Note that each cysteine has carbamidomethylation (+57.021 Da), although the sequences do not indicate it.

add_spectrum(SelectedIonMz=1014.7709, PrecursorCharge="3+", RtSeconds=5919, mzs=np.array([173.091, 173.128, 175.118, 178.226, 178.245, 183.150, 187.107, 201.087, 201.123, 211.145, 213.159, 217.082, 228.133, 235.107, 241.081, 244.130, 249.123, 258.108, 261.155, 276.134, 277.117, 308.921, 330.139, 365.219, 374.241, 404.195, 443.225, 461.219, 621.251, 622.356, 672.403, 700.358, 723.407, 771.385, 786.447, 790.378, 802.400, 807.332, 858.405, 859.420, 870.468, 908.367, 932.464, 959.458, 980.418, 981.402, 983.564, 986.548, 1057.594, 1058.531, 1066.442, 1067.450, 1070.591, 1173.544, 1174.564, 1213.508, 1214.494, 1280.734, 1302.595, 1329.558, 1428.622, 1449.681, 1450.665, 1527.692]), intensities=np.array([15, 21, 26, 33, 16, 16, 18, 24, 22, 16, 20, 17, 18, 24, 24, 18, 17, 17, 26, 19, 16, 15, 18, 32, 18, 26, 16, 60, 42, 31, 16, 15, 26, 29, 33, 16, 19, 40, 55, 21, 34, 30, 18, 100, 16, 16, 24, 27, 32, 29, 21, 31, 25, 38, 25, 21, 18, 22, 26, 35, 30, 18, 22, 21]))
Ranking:
#1 SVSFEDSLFEECYFEDVTSSNTFFR (0.90)
Modified residues: only the fixed ones
Theoretical neutral mass: 3041.2913 Da
Precursor mass error: -0.1 ppm
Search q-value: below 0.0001
Protein's organism: Mus musculus
Residues whose order the peaks leave open: S1-V2, S3-Y13, S20-F24
Peak identities:
| m/z | ion |
|---|---|
| 959.458 | y8 |
| 858.405 | y7 |
| 1173.544 | y10 |
| 1428.622 | y23(2+) |
| 771.385 | y6 |
| 1058.531 | y9 |
| 1302.595 | y11 |
| 175.118 | y1 |
| 1449.681 | y12 |
| 187.107 | b2 |
Probable co-eluting peptide: EAFQEALAAAGDKLVVVDFSATWCGPCK [z=3] - b2 201.087, y3 404.195, y4 461.219, y5 621.251, y6 807.332, y9 1066.442, y10 1213.508

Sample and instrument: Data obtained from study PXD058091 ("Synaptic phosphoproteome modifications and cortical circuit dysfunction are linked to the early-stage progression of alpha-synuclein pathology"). Species sampled: Mus musculus. Conditions of this sample: strain: C57; material: sensorimotor cortex homogenate; treatment: alpha-synuclein preformed fibrils; time: 3 months post-injection; extract: phosphopeptide enrichment (PolyMAC). The sample was digested using trypsin. MS/MS on Orbitrap Fusion Lumos, fragmentation by HCD.